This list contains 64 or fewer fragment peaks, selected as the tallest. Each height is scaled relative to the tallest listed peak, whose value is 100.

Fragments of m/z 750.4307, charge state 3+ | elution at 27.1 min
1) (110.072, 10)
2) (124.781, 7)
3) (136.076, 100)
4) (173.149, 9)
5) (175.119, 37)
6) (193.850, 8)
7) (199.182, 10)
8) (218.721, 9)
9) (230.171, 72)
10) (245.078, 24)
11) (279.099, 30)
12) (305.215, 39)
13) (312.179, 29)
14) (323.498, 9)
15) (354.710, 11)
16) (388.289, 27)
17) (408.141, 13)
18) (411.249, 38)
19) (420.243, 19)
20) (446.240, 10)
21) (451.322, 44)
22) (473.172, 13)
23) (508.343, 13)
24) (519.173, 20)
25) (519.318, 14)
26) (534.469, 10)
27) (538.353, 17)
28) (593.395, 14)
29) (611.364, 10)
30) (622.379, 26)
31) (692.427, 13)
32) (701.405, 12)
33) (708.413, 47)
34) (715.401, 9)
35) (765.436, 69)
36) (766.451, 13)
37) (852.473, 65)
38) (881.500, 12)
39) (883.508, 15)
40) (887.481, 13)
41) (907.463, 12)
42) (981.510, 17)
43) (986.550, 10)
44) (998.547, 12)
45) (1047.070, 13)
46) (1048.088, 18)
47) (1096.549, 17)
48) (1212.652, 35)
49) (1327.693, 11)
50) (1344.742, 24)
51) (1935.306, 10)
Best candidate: (+304.21)-DQGK(+304.21)PEVGEYSK(+304.21) [99%]
Elemental formula: C81[13C]21H164N18[15N]6O31
Matched intensity: 26%
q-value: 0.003
From protein: Citron Rho-interacting kinase (Cit, P49025)
Precursor neutral mass: 2248.270 Da
Residues whose order the peaks leave open: Q2-K4, P5-E6, G8-Y10
Assignments:
ion	m/z
y1	451.322
y2	538.353
y5	887.481
y6	986.550
y8	1212.652
b1	420.243
b4^2	519.318
imm. Y	136.076
tag ion	305.215

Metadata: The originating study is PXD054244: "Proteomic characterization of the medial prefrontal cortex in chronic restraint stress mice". The sample was prepared from Mus musculus. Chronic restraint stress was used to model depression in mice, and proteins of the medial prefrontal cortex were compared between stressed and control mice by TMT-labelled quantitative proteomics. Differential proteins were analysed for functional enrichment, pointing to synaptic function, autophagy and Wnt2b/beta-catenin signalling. Sample conditions: material: medial prefrontal cortex. Proteolysis: trypsin. Acquisition instrument: Orbitrap Fusion Lumos.